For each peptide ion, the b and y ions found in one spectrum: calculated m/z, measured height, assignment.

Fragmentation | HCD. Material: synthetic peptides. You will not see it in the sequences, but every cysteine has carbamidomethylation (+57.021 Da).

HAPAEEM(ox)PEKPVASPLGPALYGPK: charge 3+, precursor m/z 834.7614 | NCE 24
209.10 ... 849 <b2>
244.17 ... 20 <y2>
301.19 ... 20 <y3>
377.19 ... 10 <b4>
391.66 ... 20 <b7++>
464.25 ... 20 <y4>
506.24 ... 20 <b5>
506.79 ... 50 <y10++>
550.31 ... 10 <y11++>
617.28 ... 20 <b11++>
635.28 ... 30 <b6>
666.82 ... 50 <b12++>
683.89 ... 100 <y14++>
702.33 ... 50 <b13++>
745.42 ... 30 <y7>
745.85 ... 70 <b14++>
747.94 ... 40 <y15++>
782.31 ... 180 <b7>
802.45 ... 60 <y8>
850.92 ... 20 <b16++>
860.99 ... 50 <y17++>
879.43 ... 20 <b17++>
915.53 ... 20 <y9>
934.50 ... 20 <y18++>
963.47 ... 10 <b19++>
999.02 ... 20 <y19++>
1008.41 ... 90 <b9>
1012.58 ... 190 <y10>
1063.55 ... 20 <y20++>
1099.06 ... 20 <y21++>
1099.61 ... 100 <y11>
1136.50 ... 60 <b10>
1147.59 ... 999 <y22++>
1170.65 ... 70 <y12>
1183.11 ... 60 <y23++>
1269.72 ... 20 <y13>
1366.77 ... 150 <y14>
1494.87 ... 10 <y15>
1720.96 ... 10 <y17>

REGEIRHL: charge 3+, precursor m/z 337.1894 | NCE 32
132.10 ... 330 <y1>
269.16 ... 150 <y2>
269.68 ... 100 <y4++>
286.15 ... 290 <b2>
343.17 ... 519 <b3>
371.20 ... 999 <b6++>
425.26 ... 390 <y3>
439.73 ... 160 <b7++>
472.22 ... 929 <b4>
538.35 ... 210 <y4>
585.30 ... 260 <b5>
741.40 ... 250 <b6>

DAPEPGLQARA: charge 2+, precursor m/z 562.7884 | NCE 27
187.07 ... 40 <b2>
284.12 ... 60 <b3>
317.19 ... 20 <y3>
356.71 ... 490 <y7++>
413.17 ... 70 <b4>
421.23 ... 10 <y8++>
445.25 ... 30 <y4>
469.76 ... 999 <y9++>
505.27 ... 20 <y10++>
558.34 ... 10 <y5>
615.36 ... 30 <y6>
712.41 ... 829 <y7>
841.45 ... 50 <y8>
938.51 ... 80 <y9>

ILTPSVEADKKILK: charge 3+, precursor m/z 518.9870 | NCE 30
147.11 ... 50 <y1>
187.14 ... 30 <y3++>
227.18 ... 310 <b2>
260.20 ... 50 <y2>
315.24 ... 20 <y5++>
328.22 ... 70 <b3>
373.28 ... 20 <y3>
408.27 ... 10 <y7++>
501.38 ... 20 <y4>
522.33 ... 20 <y9++>
565.84 ... 100 <y10++>
591.84 ... 60 <b11++>
614.37 ... 789 <y11++>
629.47 ... 40 <y5>
664.89 ... 999 <y12++>
704.92 ... 10 <b13++>
721.43 ... 190 <y13++>
815.53 ... 40 <y7>
944.58 ... 70 <y8>
1043.65 ... 30 <y9>
1130.68 ... 40 <y10>
1182.67 ... 20 <b11>
1227.73 ... 20 <y11>

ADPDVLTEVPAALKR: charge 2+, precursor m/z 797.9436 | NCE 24
175.12 ... 18 <y1>
399.15 ... 36 <b4>
498.22 ... 218 <b5>
549.34 ... 18 <y10++>
598.87 ... 73 <y11++>
611.30 ... 164 <b6>
655.42 ... 291 <y6>
704.91 ... 999 <y13++>
712.35 ... 54 <b7>
754.49 ... 145 <y7>
762.43 ... 18 <y14++>
841.39 ... 54 <b8>
883.54 ... 145 <y8>
940.46 ... 109 <b9>
984.58 ... 327 <y9>
1097.67 ... 291 <y10>
1196.74 ... 36 <y11>

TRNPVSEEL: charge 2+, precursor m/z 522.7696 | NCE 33
132.10 ... 490 <y1>
235.13 ... 20 <b4++>
258.16 ... 90 <b2>
261.14 ... 90 <y2>
284.66 ... 20 <b5++>
328.18 ... 50 <b6++>
372.20 ... 270 <b3>
390.19 ... 10 <y3>
392.70 ... 20 <b7++>
457.22 ... 20 <b8++>
469.25 ... 50 <b4>
477.22 ... 20 <y4>
568.32 ... 829 <b5>
655.35 ... 330 <b6>
673.34 ... 20 <y6>
784.39 ... 999 <b7>
787.38 ... 20 <y7>
913.44 ... 679 <b8>

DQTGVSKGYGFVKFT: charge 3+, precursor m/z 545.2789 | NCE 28
120.07 ... 110 <y1>
244.09 ... 829 <b2>
267.13 ... 190 <y2>
321.19 ... 40 <y5++>
345.14 ... 130 <b3>
349.70 ... 10 <y6++>
395.23 ... 180 <y3>
402.16 ... 20 <b4>
431.23 ... 20 <y7++>
494.30 ... 110 <y4>
523.79 ... 40 <y9++>
567.30 ... 300 <y10++>
616.84 ... 110 <y11++>
641.37 ... 40 <y5>
645.35 ... 669 <y12++>
695.87 ... 999 <y13++>
698.39 ... 140 <y6>
773.38 ... 20 <b8>
861.45 ... 30 <y7>
918.47 ... 70 <y8>
1133.60 ... 20 <y10>

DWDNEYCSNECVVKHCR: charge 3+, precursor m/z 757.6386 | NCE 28
175.12 ... 400 <y1>
302.11 ... 579 <b2>
335.15 ... 170 <y2>
417.14 ... 120 <b3>
472.21 ... 360 <y3>
600.30 ... 260 <y4>
644.80 ... 330 <y10++>
660.23 ... 170 <b5>
699.37 ... 350 <y5>
724.81 ... 749 <y11++>
806.34 ... 999 <y12++>
870.87 ... 350 <y13++>
927.89 ... 519 <y14++>
985.40 ... 909 <y15++>

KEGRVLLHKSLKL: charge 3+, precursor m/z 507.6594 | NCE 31
132.10 ... 548 <y1>
260.20 ... 387 <y2>
342.21 ... 97 <b6++>
363.24 ... 258 <y6++>
373.28 ... 64 <y3>
398.76 ... 193 <b7++>
460.31 ... 193 <y4>
467.29 ... 548 <b8++>
531.33 ... 483 <b9++>
574.85 ... 290 <b10++>
588.41 ... 354 <y5>
631.39 ... 999 <b11++>
632.42 ... 548 <y11++>
683.42 ... 64 <b6>
695.44 ... 548 <b12++>
696.94 ... 967 <y12++>
725.47 ... 193 <y6>
796.50 ... 161 <b7>
933.56 ... 129 <b8>

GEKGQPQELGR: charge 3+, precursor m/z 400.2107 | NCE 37
175.12 ... 579 <y1>
187.07 ... 160 <b2>
232.14 ... 380 <y2>
299.15 ... 20 <b6++>
315.17 ... 60 <b3>
345.22 ... 789 <y3>
350.19 ... 70 <y6++>
372.19 ... 180 <b4>
474.27 ... 999 <y4>
500.25 ... 420 <b5>
597.30 ... 70 <b6>
602.33 ... 280 <y5>
699.38 ... 140 <y6>
884.46 ... 40 <y8>

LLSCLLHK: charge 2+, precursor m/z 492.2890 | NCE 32
147.11 ... 80 <y1>
227.18 ... 210 <b2>
284.17 ... 260 <y2>
314.21 ... 20 <b3>
335.69 ... 20 <y5++>
379.20 ... 110 <y6++>
397.26 ... 80 <y3>
435.75 ... 120 <y7++>
474.24 ... 50 <b4>
510.34 ... 60 <y4>
587.32 ... 20 <b5>
670.37 ... 100 <y5>
757.40 ... 999 <y6>
837.47 ... 10 <b7>
870.49 ... 200 <y7>